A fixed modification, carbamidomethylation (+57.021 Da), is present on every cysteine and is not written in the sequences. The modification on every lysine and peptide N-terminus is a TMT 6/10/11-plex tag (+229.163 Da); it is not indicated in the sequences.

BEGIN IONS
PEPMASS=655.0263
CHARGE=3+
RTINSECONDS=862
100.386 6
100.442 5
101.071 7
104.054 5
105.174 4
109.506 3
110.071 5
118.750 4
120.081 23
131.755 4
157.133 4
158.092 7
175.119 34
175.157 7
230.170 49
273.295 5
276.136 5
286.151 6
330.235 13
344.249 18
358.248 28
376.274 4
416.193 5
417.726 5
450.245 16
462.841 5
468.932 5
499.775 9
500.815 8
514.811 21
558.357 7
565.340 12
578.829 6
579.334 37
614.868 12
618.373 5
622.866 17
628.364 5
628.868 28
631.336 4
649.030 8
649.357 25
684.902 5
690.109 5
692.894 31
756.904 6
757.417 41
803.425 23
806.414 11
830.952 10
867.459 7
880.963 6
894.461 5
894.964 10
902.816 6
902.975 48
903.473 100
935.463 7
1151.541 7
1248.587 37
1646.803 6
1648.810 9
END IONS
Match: QKPSEEVQEFQR (confidence 0.99)
Chemical formula: C80[13C]8H141N21[15N]2O27; Theoretical neutral mass: 1962.0576 Da; Precursor error: -0.3 ppm; Bonds covered: 10 of 11; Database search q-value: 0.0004; Source protein: Phosphatidylinositol 4,5-bisphosphate 3-kinase catalytic subunit gamma isoform (PIK3CG, A0A8V0XVL2); Location: 161-172; Observed mass: 1962.057 Da
Peaks accounted for: {"y1": 175.119, "y3": 450.245, "y6": 806.414, "y7": 935.463, "y9": 1151.541, "y10": 1248.587, "y11^2": 803.425, "b2^2": 358.248, "b5^2": 514.811, "b6^2": 579.334, "b7^2": 628.868, "b8^2": 692.894, "b9^2": 757.417, "b10^2": 830.952, "y1-NH3": 158.092, "y2-NH3": 286.151, "a1": 330.235, "precursor-H2O^3": 649.030, "precursor-NH3^3": 649.357, "internal-FQ": 276.136, "imm. Q": 101.071, "imm. F": 120.081, "cleaved tag": 230.170}

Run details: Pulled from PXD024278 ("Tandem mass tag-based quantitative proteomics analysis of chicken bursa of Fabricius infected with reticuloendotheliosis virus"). The biological source of the sample is Gallus gallus. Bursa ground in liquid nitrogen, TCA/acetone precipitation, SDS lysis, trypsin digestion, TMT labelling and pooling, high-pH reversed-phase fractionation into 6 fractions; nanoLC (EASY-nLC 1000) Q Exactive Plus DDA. Proteins were proteolysed with trypsin. How were the spectra acquired? On Q Exactive Plus, using HCD.